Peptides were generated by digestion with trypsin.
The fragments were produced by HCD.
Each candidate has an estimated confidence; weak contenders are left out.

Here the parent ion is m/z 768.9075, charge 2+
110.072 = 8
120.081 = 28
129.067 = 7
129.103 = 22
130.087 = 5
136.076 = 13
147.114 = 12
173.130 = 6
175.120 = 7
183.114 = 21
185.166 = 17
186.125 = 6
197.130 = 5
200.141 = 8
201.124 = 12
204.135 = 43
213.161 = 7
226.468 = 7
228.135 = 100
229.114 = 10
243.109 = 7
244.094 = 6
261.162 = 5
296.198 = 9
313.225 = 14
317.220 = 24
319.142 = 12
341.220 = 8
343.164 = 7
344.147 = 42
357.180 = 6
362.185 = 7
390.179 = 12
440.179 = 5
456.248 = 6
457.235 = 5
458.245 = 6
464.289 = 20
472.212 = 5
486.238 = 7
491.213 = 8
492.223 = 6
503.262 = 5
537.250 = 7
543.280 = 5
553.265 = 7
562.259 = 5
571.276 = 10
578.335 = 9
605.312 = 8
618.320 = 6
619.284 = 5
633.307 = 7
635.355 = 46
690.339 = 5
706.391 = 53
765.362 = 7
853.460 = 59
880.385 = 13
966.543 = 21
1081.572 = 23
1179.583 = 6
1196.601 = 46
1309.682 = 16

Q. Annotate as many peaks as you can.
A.
- 147.114: y1
- 204.135: y2
- 317.220: y3
- 464.289: y4
- 578.335: y5
- 635.355: y6
- 706.391: y7
- 853.460: y8
- 966.543: y9
- 1081.572: y10
- 1196.601: y11
- 1309.682: y12
- 129.067: b2
- 228.135: b3
- 341.220: b4
- 456.248: b5
- 571.276: b6
- 129.103: y1-H2O
- 130.087: y1-NH3
- 186.125: y2-H2O
- 1179.583: y11-NH3
- 553.265: b6-H2O
- 200.141: a3
- 313.225: a4
- 543.280: a6
- 185.166: internal VI-CO
- 213.161: internal VI
- 243.109: internal AGN
- 261.162: internal LF
- 319.142: internal GNF
- 344.147: internal IDD
- 390.179: internal FAGN
- 491.213: internal DDLF
- 120.081: imm. F

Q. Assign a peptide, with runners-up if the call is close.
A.
* AGVIDDLFAGNFLGK, probability 99%

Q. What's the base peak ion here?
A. m/z 228.135 is assigned as b3, that is, the first 3 residues (AGV), charge 1+.

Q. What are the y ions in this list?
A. y1, y2, y3, y4, y5, y6, y7, y8, y9, y10, y11 and y12.

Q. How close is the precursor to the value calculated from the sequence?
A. The calculated m/z equals 768.9065; accordingly, the error equals +1.3 ppm.

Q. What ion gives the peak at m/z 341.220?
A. Ion b4 is the peak at m/z 341.220: the first 4 residues (AGVI), charge 1+.